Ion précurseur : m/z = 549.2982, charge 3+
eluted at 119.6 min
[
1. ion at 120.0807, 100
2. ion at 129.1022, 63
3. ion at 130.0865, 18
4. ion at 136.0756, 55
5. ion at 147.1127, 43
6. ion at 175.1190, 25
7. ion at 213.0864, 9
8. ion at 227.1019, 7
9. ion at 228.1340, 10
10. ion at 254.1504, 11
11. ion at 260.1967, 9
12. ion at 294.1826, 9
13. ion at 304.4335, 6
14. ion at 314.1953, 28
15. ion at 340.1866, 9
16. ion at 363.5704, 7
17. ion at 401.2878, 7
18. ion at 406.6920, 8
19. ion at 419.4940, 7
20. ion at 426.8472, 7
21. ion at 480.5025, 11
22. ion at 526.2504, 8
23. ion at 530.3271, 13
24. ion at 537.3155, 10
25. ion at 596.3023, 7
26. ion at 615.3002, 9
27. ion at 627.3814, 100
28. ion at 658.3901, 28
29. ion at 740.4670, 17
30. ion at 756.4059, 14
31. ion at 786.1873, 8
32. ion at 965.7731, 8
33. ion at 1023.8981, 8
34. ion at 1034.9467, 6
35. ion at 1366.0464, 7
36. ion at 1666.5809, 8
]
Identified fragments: 175.1190: y1 | 401.2878: y3 | 530.3271: y4 | 627.3814: y5 | 314.1953: y5^2 | 740.4670: y6 | 615.3002: b6 | 254.1504: b3-H2O | 340.1866: internal LPE | 136.0756: imm. Y
Potential peptides:
#1 ASLLDDYQLPEILR, probable
Formula: C74H120N18O24 | Calculated monoisotopic mass: 1644.8723 Da | Mass error: +0.3 ppm | Explained intensity: 39% | Bonds covered: 6 of 13 | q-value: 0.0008 | Species: Homo sapiens | Neutral mass: 1644.873 Da | Order not shown by the fragments: A1-D6, Y7-Q8

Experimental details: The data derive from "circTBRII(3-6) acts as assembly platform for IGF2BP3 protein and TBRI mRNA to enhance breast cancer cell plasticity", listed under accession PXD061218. The biological material was derived from Homo sapiens. Recorded for this sample: strain: MDA-MB-231; material: cell lysate; extract: RNA pull-down with biotinylated antisense probe, on-bead tryptic digest. The sample was digested using trypsin. MS/MS on Orbitrap Exploris 480, fragmentation by HCD.